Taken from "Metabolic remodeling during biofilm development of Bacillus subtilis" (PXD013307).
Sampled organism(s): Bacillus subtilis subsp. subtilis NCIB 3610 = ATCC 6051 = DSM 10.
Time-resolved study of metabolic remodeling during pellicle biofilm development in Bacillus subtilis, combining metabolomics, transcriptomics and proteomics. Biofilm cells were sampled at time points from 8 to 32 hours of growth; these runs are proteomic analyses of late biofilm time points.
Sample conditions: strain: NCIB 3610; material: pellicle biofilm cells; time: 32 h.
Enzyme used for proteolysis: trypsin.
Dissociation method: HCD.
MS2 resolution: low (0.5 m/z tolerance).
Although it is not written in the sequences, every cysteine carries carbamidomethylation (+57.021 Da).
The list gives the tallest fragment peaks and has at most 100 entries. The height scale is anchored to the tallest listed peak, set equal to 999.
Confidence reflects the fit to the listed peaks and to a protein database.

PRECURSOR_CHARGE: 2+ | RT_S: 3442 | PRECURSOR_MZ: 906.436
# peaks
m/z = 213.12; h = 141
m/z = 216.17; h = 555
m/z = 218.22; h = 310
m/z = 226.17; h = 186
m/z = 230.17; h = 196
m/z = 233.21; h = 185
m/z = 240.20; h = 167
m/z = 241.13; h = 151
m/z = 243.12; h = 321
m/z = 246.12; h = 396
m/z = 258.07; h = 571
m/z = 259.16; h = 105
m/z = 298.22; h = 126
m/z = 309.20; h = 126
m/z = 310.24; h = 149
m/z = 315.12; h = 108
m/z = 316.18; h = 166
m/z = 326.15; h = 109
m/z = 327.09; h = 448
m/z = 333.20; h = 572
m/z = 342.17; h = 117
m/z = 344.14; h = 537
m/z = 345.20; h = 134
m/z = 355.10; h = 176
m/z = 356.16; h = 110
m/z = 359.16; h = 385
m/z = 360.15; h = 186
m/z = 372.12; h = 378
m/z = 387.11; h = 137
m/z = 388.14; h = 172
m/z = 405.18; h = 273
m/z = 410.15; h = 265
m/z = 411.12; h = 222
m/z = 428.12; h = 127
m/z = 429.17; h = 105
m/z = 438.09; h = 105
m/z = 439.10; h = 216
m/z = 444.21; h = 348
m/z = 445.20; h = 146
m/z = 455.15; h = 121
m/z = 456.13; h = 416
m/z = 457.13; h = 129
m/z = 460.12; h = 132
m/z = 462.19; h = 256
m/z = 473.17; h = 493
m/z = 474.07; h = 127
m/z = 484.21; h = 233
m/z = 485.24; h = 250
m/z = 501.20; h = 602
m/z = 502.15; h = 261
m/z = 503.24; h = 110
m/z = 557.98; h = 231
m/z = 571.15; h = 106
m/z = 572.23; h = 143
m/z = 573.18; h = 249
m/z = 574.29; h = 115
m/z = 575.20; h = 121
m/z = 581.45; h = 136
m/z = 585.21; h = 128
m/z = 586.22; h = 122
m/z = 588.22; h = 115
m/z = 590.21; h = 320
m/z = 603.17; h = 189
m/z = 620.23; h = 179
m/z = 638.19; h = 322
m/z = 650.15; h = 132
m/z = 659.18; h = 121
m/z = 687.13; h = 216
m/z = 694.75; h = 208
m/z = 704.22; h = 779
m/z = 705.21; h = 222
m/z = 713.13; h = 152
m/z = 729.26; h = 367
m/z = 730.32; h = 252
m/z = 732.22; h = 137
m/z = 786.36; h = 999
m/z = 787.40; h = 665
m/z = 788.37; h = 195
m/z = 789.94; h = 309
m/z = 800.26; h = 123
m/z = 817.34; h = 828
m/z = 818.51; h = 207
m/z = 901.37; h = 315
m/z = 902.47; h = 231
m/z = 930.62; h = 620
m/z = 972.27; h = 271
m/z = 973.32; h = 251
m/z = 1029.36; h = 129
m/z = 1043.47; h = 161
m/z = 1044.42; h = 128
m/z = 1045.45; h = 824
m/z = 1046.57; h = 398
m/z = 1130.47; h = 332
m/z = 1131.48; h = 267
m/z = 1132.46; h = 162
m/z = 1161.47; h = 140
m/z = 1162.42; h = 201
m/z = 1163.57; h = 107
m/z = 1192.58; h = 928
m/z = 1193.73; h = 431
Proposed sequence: TNQEFFDILNQEWK
Est. probability: 99%
Other contenders: none close
Bonds covered: 11 of 13
Source protein: Transcription termination factor Rho (rho, Q03222)
Location: 405-418
Taxon: Bacillus subtilis
Peak labels: b2 = 216.17, y2-H2O = 315.12, a3 or y2-NH3 = 316.18, b3-H2O = 326.15, b3-NH3 = 327.09, y2 = 333.20, b3 = 344.14, b4-H2O = 455.15, b4-NH3 = 456.13, b4-NH3 isotope = 457.13, y3 = 462.19, b4 = 473.17, b4 isotope = 474.07, y4-H2O = 572.23, y4 = 590.21, b5-NH3 = 603.17, b5 = 620.23, y5 = 704.22, y5 isotope = 705.21, y6 = 817.34, y6 isotope = 818.51, y7 = 930.62, y8 = 1045.45, y8 isotope = 1046.57, y9 = 1192.58, y9 isotope = 1193.73